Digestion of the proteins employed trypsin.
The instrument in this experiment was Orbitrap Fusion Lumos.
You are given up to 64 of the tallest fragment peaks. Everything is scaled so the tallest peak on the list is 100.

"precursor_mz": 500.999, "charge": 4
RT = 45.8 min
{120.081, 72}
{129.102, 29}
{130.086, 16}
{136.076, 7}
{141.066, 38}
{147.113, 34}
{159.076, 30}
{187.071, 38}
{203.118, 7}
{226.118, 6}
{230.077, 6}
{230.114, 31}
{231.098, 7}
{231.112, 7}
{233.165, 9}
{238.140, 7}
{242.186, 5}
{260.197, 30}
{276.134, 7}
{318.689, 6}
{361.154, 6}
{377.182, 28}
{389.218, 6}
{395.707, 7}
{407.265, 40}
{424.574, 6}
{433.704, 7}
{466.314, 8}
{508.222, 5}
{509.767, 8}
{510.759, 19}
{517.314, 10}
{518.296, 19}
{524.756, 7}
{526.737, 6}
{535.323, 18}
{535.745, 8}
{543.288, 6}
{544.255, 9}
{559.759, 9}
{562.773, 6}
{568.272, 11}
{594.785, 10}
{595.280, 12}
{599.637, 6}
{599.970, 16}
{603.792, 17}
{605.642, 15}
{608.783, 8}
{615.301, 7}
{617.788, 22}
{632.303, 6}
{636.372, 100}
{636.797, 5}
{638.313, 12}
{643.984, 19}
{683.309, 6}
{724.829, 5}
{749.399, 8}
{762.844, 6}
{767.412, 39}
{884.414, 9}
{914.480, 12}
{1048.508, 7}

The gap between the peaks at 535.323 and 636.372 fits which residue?
The step is 101.049; threonine (T) has residue mass 101.048 and matches it.

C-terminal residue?
Lysine (K).

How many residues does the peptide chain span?
Peptide length = 18 residues.

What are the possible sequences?
ADGGDKGKTEQFMTQFLK
Confidence: 0.99

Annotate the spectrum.
* 636.372 = y5
* 120.081 = imm F
* 407.265 = y3
* 767.412 = y6
* 187.071 = b2
* 147.113 = y1
* 230.114 = internal TQ
* 260.197 = y2
* 159.076 = a2
* 129.102 = y1-H2O
* 377.182 = internal TQF
* 617.788 = b12^2
* 643.984 = y17^3
* 518.296 = y4-NH3
* 535.323 = y4
* 130.086 = y1-NH3
* 605.642 = y16^3
* 914.480 = y7
* 517.314 = y4-H2O
* 544.255 = b11^2
* 608.783 = b12-H2O^2
* 535.745 = b11-NH3^2
* 749.399 = y6-H2O
* 276.134 = internal QF
* 231.098 = internal TE
* 318.689 = y5^2
* 683.309 = b13^2
* 230.077 = internal DGG
* 389.218 = internal QFL
* 361.154 = internal MTQ
* 724.829 = b14-H2O^2
* 508.222 = internal QFMT
* 242.186 = y2-H2O

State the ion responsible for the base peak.
For m/z 636.372, the assignment is y5: the last 5 residues (TQFLK), charge 1+.